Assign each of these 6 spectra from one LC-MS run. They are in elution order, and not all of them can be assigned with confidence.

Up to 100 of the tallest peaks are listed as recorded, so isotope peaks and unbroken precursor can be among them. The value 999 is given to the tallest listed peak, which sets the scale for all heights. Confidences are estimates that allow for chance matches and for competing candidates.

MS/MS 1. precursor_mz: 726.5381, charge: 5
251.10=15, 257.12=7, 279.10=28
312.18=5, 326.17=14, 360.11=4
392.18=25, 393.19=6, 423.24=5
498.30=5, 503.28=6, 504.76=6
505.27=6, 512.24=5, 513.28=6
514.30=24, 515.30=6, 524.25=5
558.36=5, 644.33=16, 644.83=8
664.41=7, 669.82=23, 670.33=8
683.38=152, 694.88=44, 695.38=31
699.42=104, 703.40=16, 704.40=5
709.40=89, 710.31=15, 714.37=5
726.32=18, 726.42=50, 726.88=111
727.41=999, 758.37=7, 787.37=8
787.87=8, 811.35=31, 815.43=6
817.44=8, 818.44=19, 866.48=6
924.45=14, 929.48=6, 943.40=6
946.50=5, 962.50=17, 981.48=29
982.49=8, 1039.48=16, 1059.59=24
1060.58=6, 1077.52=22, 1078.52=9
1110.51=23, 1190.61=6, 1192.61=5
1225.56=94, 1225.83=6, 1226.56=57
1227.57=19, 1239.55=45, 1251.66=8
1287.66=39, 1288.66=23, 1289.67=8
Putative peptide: SLGNHVM[Oxidation]GMIEDDHSTSQQQQPLDFTSEHTLK picked at isotope +2
Posterior probability: 45%
Other possibilities: SLGNHVMGM[Oxidation]IEDDHSTSQQQQPLDFTSEHTLK picked at isotope +2, 40%
The fragments leave the site open.
Precursor neutral mass: 3627.654 Da (M+2 peak)
Peak labels for the first candidate:
ion	m/z
y4	498.30
y6	714.37
y7	815.43
y8	962.50
y9	1077.52
y10	1190.61
y11	1287.66
y11^2	644.33
b10-NH3	1039.48
b15-H2O^2	811.35
y11^2+i	644.83
y9+i	1078.52
y11+i	1288.66
y11+2i	1289.67

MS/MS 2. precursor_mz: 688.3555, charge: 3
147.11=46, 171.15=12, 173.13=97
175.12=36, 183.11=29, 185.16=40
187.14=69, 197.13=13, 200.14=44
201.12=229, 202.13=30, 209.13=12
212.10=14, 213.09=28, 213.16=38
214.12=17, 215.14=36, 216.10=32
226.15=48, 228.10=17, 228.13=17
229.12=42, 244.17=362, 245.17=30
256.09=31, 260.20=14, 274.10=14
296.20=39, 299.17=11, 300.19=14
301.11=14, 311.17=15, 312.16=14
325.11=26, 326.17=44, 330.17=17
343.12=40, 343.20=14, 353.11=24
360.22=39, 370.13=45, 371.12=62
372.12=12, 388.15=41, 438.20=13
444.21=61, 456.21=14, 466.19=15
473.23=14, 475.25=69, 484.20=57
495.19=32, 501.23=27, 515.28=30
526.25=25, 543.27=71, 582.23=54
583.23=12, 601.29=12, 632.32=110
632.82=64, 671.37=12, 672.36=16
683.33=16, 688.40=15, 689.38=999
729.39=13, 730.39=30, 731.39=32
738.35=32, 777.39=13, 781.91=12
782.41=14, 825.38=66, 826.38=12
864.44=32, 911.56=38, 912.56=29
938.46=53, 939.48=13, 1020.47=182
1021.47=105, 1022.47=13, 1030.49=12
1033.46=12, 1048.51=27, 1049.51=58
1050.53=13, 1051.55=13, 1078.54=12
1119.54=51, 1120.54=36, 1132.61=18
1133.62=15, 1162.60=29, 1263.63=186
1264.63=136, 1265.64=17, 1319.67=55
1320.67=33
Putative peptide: N[Deamidated]GTNITVVPDIISHNQDPK
Posterior probability: 90%
Mods: deamidation on N1 | Theoretical neutral mass: 2062.0331 Da | Precursor neutral mass: 2062.045 Da
Peak labels:
ion	m/z
y1	147.11
y2	244.17
y5	601.29
y6	738.35
y7	825.38
y8	938.46
y9	1051.55
y11	1263.63
y11^2	632.32
y13^2	731.39
y14^2	781.91
b3	274.10
b4	388.15
b5	501.23
y2-H2O	226.15
b3-H2O	256.09
b4-H2O	370.13
b4-NH3	371.12
b5-NH3	484.20
b7-H2O	683.33
b8-H2O	782.41
a5	473.23
internal VVP	296.20
internal TVV	300.19
internal VPD	312.16
internal PDI	326.17
internal HNQD	495.19
y2+i	245.17
b4-NH3+i	372.12
y11^2+i	632.82
y11+i	1264.63
y11+2i	1265.64

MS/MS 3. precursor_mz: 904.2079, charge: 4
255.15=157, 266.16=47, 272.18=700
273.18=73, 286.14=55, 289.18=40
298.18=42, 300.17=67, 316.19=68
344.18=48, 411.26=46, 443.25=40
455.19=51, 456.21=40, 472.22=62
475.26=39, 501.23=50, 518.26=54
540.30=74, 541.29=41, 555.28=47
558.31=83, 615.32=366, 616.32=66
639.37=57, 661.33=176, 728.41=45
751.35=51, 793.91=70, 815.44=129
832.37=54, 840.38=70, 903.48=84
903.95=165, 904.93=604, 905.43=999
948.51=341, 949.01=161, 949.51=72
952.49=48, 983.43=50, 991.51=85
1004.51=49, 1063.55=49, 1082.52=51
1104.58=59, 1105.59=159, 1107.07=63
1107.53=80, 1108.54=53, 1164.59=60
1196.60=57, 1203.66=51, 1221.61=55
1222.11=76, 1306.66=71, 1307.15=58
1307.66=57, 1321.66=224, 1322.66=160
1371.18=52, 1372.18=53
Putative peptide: WIGDLSSIEGLNDSTEPVLHKPSANHSLPASNAR picked at isotope +1
Posterior probability: 90%
Mods: none | Theoretical neutral mass: 3611.7968 Da | Precursor neutral mass: 3612.802 Da (M+1 peak)
Peak labels:
ion	m/z
y6	615.32
y7	728.41
y8	815.44
y9	952.49
y13	1321.66
y13^2	661.33
y15^2	793.91
y18^2	948.51
y20^2	1063.55
y21^2	1107.07
y22^2	1164.59
y23^2	1221.61
y25^2	1306.66
y26^2	1371.18
b2	300.17
b4	472.22
b20^2	1082.52
y5-NH3	501.23
y19-NH3^2	1004.51
a2	272.18
p^4	903.95
internal HK	266.16
internal IGD	286.14
internal SLP	298.18
a2+i	273.18
y6+i	616.32
y18^2+i	949.01
y18^2+2i	949.51
y23^2+i	1222.11
y13+i	1322.66

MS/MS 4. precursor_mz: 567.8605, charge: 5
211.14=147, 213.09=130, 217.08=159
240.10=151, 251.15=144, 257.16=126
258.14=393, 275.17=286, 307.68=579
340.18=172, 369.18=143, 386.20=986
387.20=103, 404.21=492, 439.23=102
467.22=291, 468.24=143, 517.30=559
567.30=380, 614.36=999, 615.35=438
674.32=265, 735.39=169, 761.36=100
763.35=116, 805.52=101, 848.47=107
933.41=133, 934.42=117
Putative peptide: SEIHFFDGLGFHHPDFTSC[Methylthio]PIEQK picked at isotope +1
Posterior probability: 90%
Mods: methylthio (MMTS) blocking on C19 | Theoretical neutral mass: 2833.2629 Da | Precursor neutral mass: 2834.266 Da (M+1 peak)
Peak labels:
ion	m/z
y2	275.17
y3	404.21
y4	517.30
y5	614.36
y5^2	307.68
y6	763.35
b2	217.08
b4	467.22
b6	761.36
b8	933.41
y2-H2O	257.16
y2-NH3	258.14
y3-H2O	386.20
a4	439.23
internal PI	211.14
internal PD	213.09
internal IH	251.15
internal PIE	340.18
y3-H2O+i	387.20
b8+i	934.42

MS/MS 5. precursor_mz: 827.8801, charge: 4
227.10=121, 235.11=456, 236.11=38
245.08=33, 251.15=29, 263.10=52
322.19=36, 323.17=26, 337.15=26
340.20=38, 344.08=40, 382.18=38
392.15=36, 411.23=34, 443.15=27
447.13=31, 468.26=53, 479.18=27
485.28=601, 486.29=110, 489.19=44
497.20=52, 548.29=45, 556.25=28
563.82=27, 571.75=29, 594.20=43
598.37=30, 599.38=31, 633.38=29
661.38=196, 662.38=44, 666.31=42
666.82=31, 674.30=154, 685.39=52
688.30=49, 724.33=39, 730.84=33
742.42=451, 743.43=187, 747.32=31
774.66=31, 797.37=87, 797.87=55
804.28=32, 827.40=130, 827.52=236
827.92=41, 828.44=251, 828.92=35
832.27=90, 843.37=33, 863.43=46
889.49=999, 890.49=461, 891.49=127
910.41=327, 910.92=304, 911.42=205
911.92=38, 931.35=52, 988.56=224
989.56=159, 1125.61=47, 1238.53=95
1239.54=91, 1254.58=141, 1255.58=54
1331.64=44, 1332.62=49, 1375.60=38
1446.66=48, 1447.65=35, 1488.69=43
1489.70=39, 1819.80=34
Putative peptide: SFFDESDPNKAHLPEFN[Deamidated]GC[Methylthio]HVFGSIPVNR picked at isotope +1
Posterior probability: 90%
Mods: deamidation on N17 and methylthio (MMTS) blocking on C19 | Theoretical neutral mass: 3306.4863 Da | Precursor neutral mass: 3307.491 Da (M+1 peak)
Peak labels:
ion	m/z
y4	485.28
y5	598.37
y6	685.39
y7	742.42
y8	889.49
y9	988.56
y10	1125.61
y12	1331.64
y12^2	666.31
y13	1446.66
y14^2	797.37
y16	1819.80
y16^2	910.41
b2	235.11
b3	382.18
b4	497.20
b11	1238.53
b12	1375.60
b12^2	688.30
b13	1488.69
y4-NH3	468.26
y24-H2O^2	1332.62
b4-H2O	479.18
internal PE	227.10
internal DE	245.08
internal HL	251.15
internal FD	263.10
internal AHL	322.19
internal PNK	340.20
internal GC[Methylthio]H	344.08
internal FDE	392.15
internal PNKA	411.23
internal GC[Methylthio]HV	443.15
internal DESD	447.13
internal PEFN[Deamidated]	489.19
internal PNKAH	548.29
internal PNKAHL	661.38
b2+i	236.11
y4+i	486.29
internal PNKAHL+i	662.38
y7+i	743.43
y14^2+i	797.87
y8+i	890.49
y8+2i	891.49
y16^2+i	910.92
y16^2+2i	911.42
y16^2+3i	911.92
y9+i	989.56
b11+i	1239.54
y13+i	1447.65
b13+i	1489.70

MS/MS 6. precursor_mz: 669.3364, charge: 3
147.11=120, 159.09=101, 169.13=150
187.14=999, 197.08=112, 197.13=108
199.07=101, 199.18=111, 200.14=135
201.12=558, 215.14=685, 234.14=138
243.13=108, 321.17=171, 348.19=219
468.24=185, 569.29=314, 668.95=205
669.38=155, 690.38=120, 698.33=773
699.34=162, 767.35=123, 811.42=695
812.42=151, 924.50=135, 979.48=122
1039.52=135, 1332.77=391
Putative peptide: GQGPFTLTYDIIETFSSK picked at isotope +2
Posterior probability: 95%
Mods: none | Theoretical neutral mass: 2002.9888 Da | Precursor neutral mass: 2004.987 Da (M+2 peak)
Peak labels:
ion	m/z
y1	147.11
y2	234.14
y3	321.17
y4	468.24
y5	569.29
y6	698.33
y7	811.42
y8	924.50
y9	1039.52
y6+i	699.34
y7+i	812.42

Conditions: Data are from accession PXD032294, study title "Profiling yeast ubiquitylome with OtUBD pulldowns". Sample organism: Saccharomyces cerevisiae. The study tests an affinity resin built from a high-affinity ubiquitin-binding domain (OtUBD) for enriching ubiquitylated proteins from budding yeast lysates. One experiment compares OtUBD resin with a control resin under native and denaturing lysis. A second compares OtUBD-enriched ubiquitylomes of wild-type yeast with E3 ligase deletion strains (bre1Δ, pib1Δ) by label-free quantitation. Protein cleavage by trypsin. Analysis was carried out on Q Exactive.